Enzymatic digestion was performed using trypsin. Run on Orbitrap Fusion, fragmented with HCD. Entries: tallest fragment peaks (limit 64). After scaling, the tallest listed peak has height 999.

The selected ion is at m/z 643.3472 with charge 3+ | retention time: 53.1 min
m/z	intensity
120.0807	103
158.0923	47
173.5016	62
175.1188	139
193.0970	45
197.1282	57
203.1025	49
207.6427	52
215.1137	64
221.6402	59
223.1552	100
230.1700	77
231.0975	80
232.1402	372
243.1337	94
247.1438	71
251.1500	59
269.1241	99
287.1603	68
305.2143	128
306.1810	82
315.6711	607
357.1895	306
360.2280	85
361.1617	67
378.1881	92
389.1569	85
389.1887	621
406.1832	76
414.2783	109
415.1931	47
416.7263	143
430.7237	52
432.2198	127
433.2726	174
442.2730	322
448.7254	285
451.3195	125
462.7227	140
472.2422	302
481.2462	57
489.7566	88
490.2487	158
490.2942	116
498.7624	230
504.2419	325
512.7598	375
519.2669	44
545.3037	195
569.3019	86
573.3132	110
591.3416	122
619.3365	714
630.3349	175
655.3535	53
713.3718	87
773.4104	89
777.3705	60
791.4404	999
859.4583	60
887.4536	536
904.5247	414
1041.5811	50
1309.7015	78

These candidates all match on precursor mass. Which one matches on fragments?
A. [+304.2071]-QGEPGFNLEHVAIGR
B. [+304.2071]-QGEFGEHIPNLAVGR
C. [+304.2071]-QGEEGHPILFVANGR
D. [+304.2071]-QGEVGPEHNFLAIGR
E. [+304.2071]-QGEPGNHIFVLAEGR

Selected: E, [+304.2071]-QGEPGNHIFVLAEGR. How many b and y ions match? 8 for A, 7 for B, 7 for C, 7 for D and 16 for E.

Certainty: near certain
Fragment annotation: y7 = 791.4404, b3 = 619.3365, b6 = 887.4536, y8 = 904.5247, b7^2 = 512.7598, y2 = 232.1402, b7-NH3^2 = 504.2419, y5 = 545.3037, b1 = 433.2726, y1 = 175.1188, whole tag = 305.2143, y4 = 432.2198, a3 = 591.3416, b2 = 490.2942, immonium F = 120.0807, int HI-CO = 223.1552, int PGN = 269.1241, b5 = 773.4104, b8^2 = 569.3019, int IFV = 360.2280, y12 = 1309.7015, int PGNH = 406.1832, int FV = 247.1438, y2-NH3 = 215.1137, a6 = 859.4583, int HI = 251.1500, y12^2 = 655.3535, y9 = 1041.5811, y1-NH3 = 158.0923, y4-NH3 = 415.1931, int PGNHI = 519.2669